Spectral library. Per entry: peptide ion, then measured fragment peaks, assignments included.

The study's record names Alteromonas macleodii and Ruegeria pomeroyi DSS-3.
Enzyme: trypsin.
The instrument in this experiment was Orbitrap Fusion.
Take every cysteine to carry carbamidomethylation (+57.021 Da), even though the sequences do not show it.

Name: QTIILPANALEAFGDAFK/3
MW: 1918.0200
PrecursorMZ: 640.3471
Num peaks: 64
157.133 32 int(AL-CO)
158.092 9 int(AN-CO)
169.097 17 int(PA)
175.118 8
185.092 8
185.128 23 int(AL)
186.087 14 int(AN)
191.118 11 int(AF-CO)
199.180 9 int(II-CO)
201.087 12 int(EA)
212.102 20 b2-H2O+
215.139 22 int(TI)
219.112 8 int(AF)
227.175 9 int(II)
230.113 18 b2+
243.133 21 int(LE)
244.092 14 int(GDA)
283.139 90 int(PAN)
294.181 40 y2+
308.159 11
309.156 13
314.171 9 int(ALE)
320.123 21 int(FGD)
325.186 28 b3-H2O+
326.176 9
328.223 9 int(TII)
333.712 16
343.197 27 b3+
354.176 42 int(PANA)
365.218 42 y3+
369.231 9
391.160 23 int(AFGD)
396.224 10 int(LPAN)
411.258 17
422.239 20
426.252 18
438.270 33 b4-H2O+
439.257 38 b4-NH3+
452.765 25
456.281 43 b4+
461.772 15
467.261 24 int(PANAL)
480.247 15 y4+
502.191 10
537.266 62 y5+
538.277 19
541.370 10 a5+
551.354 56 b5-H2O+
569.364 48 b5+
580.350 9
684.333 58 y6+
719.447 9 b7-H2O+
737.455 23 b7+
755.370 86 y7+
833.485 14 b8-H2O+
851.501 18 b8+
866.400 25 y8-H2O+
868.475 8
884.413 100 y8+
904.524 16 b9-H2O+
905.513 21 b9-NH3+
922.536 22 b9+
997.496 34 y9+
1068.534 11 y10+
ID confidence: secure

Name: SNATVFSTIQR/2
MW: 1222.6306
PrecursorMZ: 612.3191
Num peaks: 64
157.060 9
158.092 6 y1-NH3+
173.092 5 int(AT)
173.128 5 int(TV-CO)
175.119 39 y1+
181.097 22
183.113 7 int(TV-H2O)
185.055 9 b2-NH3+
201.068 7
201.087 6
201.123 11 int(TV)
202.082 58 b2+
219.079 12
229.117 6
245.076 12
247.074 35
254.149 6
256.092 6 b3-NH3+
261.123 6
269.124 7
273.119 22 b3+
286.150 8 y2-NH3+
303.177 6 y2+
311.177 6
324.101 20
329.145 6
332.160 9
338.145 5
339.129 19
344.142 6
356.155 27 b4-H2O+
357.140 5 b4-NH3+
357.174 5
374.167 9 b4+
376.116 24
410.202 6
423.170 7
455.225 8 b5-H2O+
517.308 12 y4+
531.291 9
541.271 5
548.319 44
558.299 26
574.829 33
575.331 38
604.341 35 y5+
670.847 11
671.345 12
677.357 13
689.339 19
733.389 8
734.383 6 y6-NH3+
748.397 40
750.414 6
751.408 100 y6+
802.423 30
838.468 13
847.467 14
850.476 41 y7+
901.490 24
951.523 33 y8+
976.506 9
1022.560 20 y9+
1091.538 9
ID confidence: secure

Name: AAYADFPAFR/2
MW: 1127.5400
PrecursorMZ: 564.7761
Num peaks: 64
157.097 10
157.134 9
158.092 14 y1-NH3+
169.097 15
171.076 9
171.113 16
173.092 10
175.119 86 y1+
183.149 15
185.165 16
187.108 86
199.180 86
201.123 17
207.113 41
213.159 9
215.102 23
217.136 10
219.080 10
227.175 22
229.116 14
235.107 27
261.123 10
272.172 30
274.187 24
284.123 11
306.144 22 b3+
330.129 21
342.203 18
350.134 23 int(YAD)
359.239 12
401.214 10
445.251 20
473.251 15 y4-NH3+
474.267 15
490.277 62 y4+
541.310 9
544.323 9
590.291 9
621.326 9
637.345 100 y5+
645.372 15
676.325 30
684.294 10
685.847 9
686.360 10
701.361 39
726.326 9
750.366 11
750.871 15
752.371 61 y6+
761.406 13
775.411 13
785.345 18
789.411 24
800.428 19
815.887 22
823.409 54 y7+
855.505 18
900.368 42
904.437 76
915.458 52
986.471 20 y8+
1013.452 11
1017.524 12
ID confidence: secure